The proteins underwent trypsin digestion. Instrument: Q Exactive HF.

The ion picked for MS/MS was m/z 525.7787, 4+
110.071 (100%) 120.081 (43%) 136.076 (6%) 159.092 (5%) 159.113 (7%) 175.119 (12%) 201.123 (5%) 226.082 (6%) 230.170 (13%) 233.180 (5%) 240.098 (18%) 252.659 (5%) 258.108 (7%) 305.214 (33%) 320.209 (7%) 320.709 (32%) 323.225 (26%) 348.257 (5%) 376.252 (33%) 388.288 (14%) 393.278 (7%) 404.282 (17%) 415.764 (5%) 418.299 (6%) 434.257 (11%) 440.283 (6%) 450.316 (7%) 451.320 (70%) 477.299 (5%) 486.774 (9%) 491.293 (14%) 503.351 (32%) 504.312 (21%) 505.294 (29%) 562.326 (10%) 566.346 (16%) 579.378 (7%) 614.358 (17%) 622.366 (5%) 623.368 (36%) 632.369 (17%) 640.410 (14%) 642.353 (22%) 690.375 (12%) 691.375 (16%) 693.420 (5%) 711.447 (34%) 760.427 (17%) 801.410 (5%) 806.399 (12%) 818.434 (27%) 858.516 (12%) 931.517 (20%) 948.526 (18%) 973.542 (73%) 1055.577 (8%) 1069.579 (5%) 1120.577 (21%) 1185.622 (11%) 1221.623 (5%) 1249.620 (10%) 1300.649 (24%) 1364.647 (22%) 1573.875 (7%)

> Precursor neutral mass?
2099.086 Da = 4 × (m/z − 1.00728).

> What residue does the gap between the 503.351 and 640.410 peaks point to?
The spacing of 137.059 matches histidine (H), whose residue mass is 137.059.

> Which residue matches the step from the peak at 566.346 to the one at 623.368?
For a gap of 57.022, the match is glycine (G), with residue mass 57.021.

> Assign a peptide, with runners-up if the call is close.
[TMTpro]-VVHAFDM[Oxidation]EDLGDK[TMTpro] (confidence 99%)

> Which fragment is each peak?
110.07	immonium H
120.08	immonium F
305.21	cleaved tag
320.71	b3^2
404.28	b1
451.32	y1
503.35	b2
566.35	y2
623.37	y3
640.41	b3
711.45	b4
858.52	b5
973.54	b6
1120.58	b7
1185.62	b8-64
1221.62	a8
1249.62	b8
1300.65	b9-64
1364.65	b9